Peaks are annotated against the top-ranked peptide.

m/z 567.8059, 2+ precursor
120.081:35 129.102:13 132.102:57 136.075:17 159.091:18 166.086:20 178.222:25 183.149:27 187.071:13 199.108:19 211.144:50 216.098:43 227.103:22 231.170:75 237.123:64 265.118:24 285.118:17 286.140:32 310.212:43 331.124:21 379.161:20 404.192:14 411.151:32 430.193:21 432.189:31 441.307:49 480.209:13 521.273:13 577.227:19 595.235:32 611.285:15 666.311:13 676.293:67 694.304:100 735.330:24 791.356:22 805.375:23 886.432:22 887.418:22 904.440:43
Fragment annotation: 132.102 y1 +L, 231.170 y2 +V, 441.307 y4 +PL, 265.118 b2 +TY, 379.161 b3 +N, 480.209 b4 +T, 595.235 b5 +D, 694.304 b6 +V, 791.356 b7 +P, 904.440 b8 +L, 577.227 b5-18, 676.293 b6-18, 886.432 b8-18, 887.418 b8-17, 237.123 a2, 666.311 a6, 183.149 int(PL-28), 211.144 int(PL), 216.098 int(NT), 310.212 int(VPL), 331.124 int(NTD), 430.193 int(NTDV), 136.075 immonium Y
Top candidate: TYNTDVPLVL
ID confidence: confident
Other candidates: n/a
PTMs: none
Monoisotopic mass: 1133.5968 Da
Precursor mass error: +0.4 ppm
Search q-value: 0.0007
Taxon: Homo sapiens
Precursor neutral mass: 1133.597 Da
Termini: one end was not made by the enzyme
Residues the ladder does not order: T1-Y2

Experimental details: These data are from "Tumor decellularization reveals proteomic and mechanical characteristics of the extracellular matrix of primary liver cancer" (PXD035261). The sample comes from Homo sapiens. The study characterizes the extracellular matrix of primary liver cancers (hepatocellular carcinoma and cholangiocarcinoma) by decellularizing tumor and adjacent liver tissue and profiling the matrix proteome, alongside mechanical testing. Tumor and adjacent non-tumor matrix scaffolds from patients were analyzed by label-free proteomics, some with repeat injections. Peptides were generated by digestion with trypsin. Instrument: Orbitrap Fusion Lumos; fragmentation: HCD.